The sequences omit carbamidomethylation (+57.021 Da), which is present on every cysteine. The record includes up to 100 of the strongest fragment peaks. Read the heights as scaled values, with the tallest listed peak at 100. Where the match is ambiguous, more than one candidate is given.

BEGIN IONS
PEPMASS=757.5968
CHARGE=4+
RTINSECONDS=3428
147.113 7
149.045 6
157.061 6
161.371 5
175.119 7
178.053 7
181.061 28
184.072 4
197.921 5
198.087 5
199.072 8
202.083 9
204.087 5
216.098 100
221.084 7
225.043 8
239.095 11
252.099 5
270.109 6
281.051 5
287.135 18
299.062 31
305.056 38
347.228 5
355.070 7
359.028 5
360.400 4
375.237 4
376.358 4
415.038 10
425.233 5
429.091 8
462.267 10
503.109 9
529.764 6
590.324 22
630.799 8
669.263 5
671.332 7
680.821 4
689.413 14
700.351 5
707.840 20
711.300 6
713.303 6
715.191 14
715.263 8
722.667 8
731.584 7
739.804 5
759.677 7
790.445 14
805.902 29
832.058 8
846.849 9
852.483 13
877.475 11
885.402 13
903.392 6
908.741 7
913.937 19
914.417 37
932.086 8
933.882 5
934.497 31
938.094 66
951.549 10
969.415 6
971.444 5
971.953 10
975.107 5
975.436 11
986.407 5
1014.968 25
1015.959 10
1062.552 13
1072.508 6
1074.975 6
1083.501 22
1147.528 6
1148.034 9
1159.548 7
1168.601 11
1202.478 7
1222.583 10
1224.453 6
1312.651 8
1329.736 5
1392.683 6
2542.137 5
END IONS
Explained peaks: y1 +R (175.119), y3 +SL (375.237), y4 +S (462.267), y5 +Q (590.324), y7 +TV (790.445), y8 +S (877.475), y9 +G (934.497), y10 +Q (1062.552), y11 +C (1222.583), y13 +GI (1392.683), y17++ (913.937), y18++ +D (971.444), y19++ +S (1014.968), y20++ +H (1083.501), y20+++ (722.667), y21++ +Q (1147.528), y23+++ +SL (832.058), y24+++ +C (885.402), y25+++ +S (914.417), y26+++ +A (938.094), b2 +SQ (216.098), b3 +A (287.135), b16++ (846.849), b17++ +I (903.392), y20-NH3++ (1074.975), b2-H2O (198.087), b2-NH3 (199.072), b3-NH3 (270.109), y18++ M+1 (971.953), y21++ M+1 (1148.034)
Proposed peptide: SQASCSLQHSDSEPVGICQGSTVQSSLR and a sodium ion in place of a proton (+21.982 Da), position not fixed by the fragments
Probability: 90%
Close rivals: none found
Protein: Fetuin-B (Fetub, Q9QXC1) | Location: 220-247 | Protein's organism: Mus musculus | Measured neutral mass: 3026.358 Da

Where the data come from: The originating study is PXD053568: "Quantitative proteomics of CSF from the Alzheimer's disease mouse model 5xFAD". Sample species: Mus musculus. Cleaved with trypsin. MS instrument: Q Exactive HF | fragmentation: HCD.